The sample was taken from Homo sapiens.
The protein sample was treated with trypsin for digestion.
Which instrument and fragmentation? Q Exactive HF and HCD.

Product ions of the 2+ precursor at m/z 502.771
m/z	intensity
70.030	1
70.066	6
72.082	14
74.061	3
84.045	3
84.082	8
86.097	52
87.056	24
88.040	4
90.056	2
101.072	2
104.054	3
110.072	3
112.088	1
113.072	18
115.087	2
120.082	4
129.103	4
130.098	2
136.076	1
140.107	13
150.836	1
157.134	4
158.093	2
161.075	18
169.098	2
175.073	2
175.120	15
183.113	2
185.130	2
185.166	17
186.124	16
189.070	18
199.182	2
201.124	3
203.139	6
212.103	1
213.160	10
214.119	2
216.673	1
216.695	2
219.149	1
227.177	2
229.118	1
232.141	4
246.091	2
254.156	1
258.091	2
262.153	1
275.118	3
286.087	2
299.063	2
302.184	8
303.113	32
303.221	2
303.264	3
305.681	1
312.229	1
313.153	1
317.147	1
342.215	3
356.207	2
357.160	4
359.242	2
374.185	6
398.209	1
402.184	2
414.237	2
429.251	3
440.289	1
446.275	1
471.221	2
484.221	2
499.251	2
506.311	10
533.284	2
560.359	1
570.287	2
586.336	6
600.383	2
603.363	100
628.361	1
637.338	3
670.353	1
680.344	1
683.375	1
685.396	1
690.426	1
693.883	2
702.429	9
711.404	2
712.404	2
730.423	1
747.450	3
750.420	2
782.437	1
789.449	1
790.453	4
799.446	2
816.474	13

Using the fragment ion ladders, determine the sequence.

The precursor sits at m/z 502.771 with charge 2+, so the neutral mass is 1003.527 Da.

y-ion series, C-terminus onward, starting at 19.018 (water plus a proton):
y1 175.120: +156.102 = R
y ion 359.242: +184.122 = maybe A + L/I; order not shown
y ion 506.311: +147.069 = F
y ion 603.363: +97.052 = P
y ion 702.429: +99.066 = V
y ion 816.474: +114.045 = N
The last y ion falls 188.06 short of MH+, which corresponds to maybe G + M, or S + T; order not shown

b series read N-terminus first; origin at a proton (1.007):
b2 189.070: +188.063 = maybe G + M, or S + T; order not shown
b3 303.113: +114.043 = N
b4 402.184: +99.071 = V

What the steps support is <188.063>NVPF<184.122>R; they leave the rest open.

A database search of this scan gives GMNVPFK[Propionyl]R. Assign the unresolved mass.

- GM: calculated 188.062, observed 188.063
- K[Propionyl]: calculated 184.121, observed 184.122
Its calculated mass is 1003.527 Da, and the precursor gives 1003.527.

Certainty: 90%
Peak assignments: y4 (603.363), b3 (303.113), Imm-N (87.056), b2 (189.070), a2 (161.075), NV-CO internal (186.124), y1 (175.120), Imm-V (72.082), y6 (816.474), y3 (506.311), y5 (702.429), y4 2+ (302.184), y4-NH3 (586.336), a4 (374.185), Imm-P (70.066), Imm-F (120.082), y2-NH3 (342.215), Imm-M (104.054), PFK[Propionyl] internal (429.251), a3 (275.118), NV internal (214.119), y6-NH3 (799.446), y2 (359.242), b4 (402.184), MN internal (246.091), b3-NH3 (286.087), y1-NH3 (158.093), Imm-R-NH3 (112.088)